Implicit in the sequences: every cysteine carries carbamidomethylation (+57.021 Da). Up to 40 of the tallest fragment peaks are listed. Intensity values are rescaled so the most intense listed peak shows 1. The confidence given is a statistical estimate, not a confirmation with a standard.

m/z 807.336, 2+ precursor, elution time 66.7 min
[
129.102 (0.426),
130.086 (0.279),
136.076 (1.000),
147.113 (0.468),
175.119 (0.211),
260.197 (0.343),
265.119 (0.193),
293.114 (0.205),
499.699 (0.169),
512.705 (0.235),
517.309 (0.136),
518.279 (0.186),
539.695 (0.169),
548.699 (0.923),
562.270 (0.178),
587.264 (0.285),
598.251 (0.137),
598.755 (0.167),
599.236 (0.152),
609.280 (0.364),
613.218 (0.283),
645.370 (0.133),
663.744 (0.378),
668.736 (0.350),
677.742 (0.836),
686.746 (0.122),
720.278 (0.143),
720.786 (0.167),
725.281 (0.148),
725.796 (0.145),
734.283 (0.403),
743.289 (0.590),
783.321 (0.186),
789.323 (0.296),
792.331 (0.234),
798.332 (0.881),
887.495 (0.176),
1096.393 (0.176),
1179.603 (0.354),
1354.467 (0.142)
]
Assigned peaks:
- 136.08: Y immonium
- 798.33: parent-H2O++
- 147.11: y1
- 129.10: y1-H2O
- 260.20: y2
- 130.09: y1-NH3
- 518.28: y4
- 1096.39: b11
- 499.70: y9-NH3++
- 599.24: b6
- 725.80: y14++
- 1354.47: b13
Suggested sequence: YSGAYGASVSDEELK with a calcium ion in place of two protons (+37.947 Da); the site is not settled, probability 35%
Neutral mass: 1612.657 Da

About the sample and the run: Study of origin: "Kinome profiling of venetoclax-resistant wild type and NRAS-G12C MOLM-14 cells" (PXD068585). The origin of the sample is Homo sapiens. The proteins underwent trypsin digestion. Recorded with HCD fragmentation (instrument: Q Exactive HF).